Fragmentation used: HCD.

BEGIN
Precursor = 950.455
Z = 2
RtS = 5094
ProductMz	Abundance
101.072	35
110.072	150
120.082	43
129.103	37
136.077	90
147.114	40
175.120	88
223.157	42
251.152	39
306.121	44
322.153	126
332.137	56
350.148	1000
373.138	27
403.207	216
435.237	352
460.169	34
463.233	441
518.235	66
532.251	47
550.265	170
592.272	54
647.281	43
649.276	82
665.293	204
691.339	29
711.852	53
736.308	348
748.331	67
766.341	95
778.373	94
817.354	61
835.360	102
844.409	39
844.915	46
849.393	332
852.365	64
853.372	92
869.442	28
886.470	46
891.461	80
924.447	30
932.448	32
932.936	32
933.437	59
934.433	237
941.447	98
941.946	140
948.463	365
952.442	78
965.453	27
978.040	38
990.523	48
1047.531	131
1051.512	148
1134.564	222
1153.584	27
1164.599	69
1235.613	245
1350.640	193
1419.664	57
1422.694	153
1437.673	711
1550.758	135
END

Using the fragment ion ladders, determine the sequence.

Precursor (2+) at m/z 950.455: neutral mass 1898.895 Da.

y-ion ladder, read starting at the C-terminus, from H2O plus a proton (19.018):
y1 175.120: +156.102 = R
y3 403.207: +228.087 = a gap that could be M + P, or N + N
y4 518.235: +115.028 = D
y5 649.276: +131.041 = M
y6 736.308: +87.032 = S
y7 849.393: +113.085 = L/I
y8 948.463: +99.070 = V
y9 1047.531: +99.068 = V
y10 1134.564: +87.033 = S
y11 1235.613: +101.049 = T
y12 1350.640: +115.027 = D
y13 1437.673: +87.033 = S
y14 1550.758: +113.085 = L/I
Interval from the last y ion to the full peptide (MH+): 349.14 = a gap that could be W + Y

b series, read from the N-terminus, beginning at a proton (1.007):
b(n) 350.148: +349.141 = a gap that could be W + Y
b(n) 463.233: +113.085 = L/I
b(n) 550.265: +87.032 = S
b(n) 665.293: +115.028 = D
b(n) 766.341: +101.048 = T
b(n) 853.372: +87.031 = S
b(n) 952.442: +99.070 = V
b(n) 1051.512: +99.070 = V
b(n) 1164.599: +113.087 = L/I

The steps fix {349.141}LSDTSVVLSMD{228.087}R, where a mass stands for residues that they leave open. Any L could be I.

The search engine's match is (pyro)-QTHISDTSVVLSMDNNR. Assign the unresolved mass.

349.141 = (pyro)-QTH (calculated 349.139)
228.087 = NN (calculated 228.086)
Peptide mass: 1898.879 Da (calculated).

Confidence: 99%
Peak assignments: immonium Q at 101.072 | immonium H at 110.072 | y1 at 175.120 | int. HI-CO at 223.157 | int. HI at 251.152 | a3 at 322.153 | b3-H2O at 332.137 | b3 at 350.148 | y3 at 403.207 | a4 at 435.237 | b4 at 463.233 | y4 at 518.235 | b5-H2O at 532.251 | b5 at 550.265 | b6-H2O at 647.281 | y5 at 649.276 | b6 at 665.293 | y6 at 736.308 | b7-H2O at 748.331 | b7 at 766.341 | b8-H2O at 835.360 | y15++ at 844.409 | y15++ isotope at 844.915 | y7 at 849.393 | b8 at 853.372 | a9 at 924.447 | b9-H2O at 934.433 | precursor-H2O++ at 941.447 | precursor-NH3++ at 941.946 | y8 at 948.463 | b9 at 952.442 | y9 at 1047.531 | b10 at 1051.512 | y10 at 1134.564 | b11 at 1164.599 | y11 at 1235.613 | y12 at 1350.640 | y13-H2O at 1419.664 | y13 at 1437.673 | y14 at 1550.758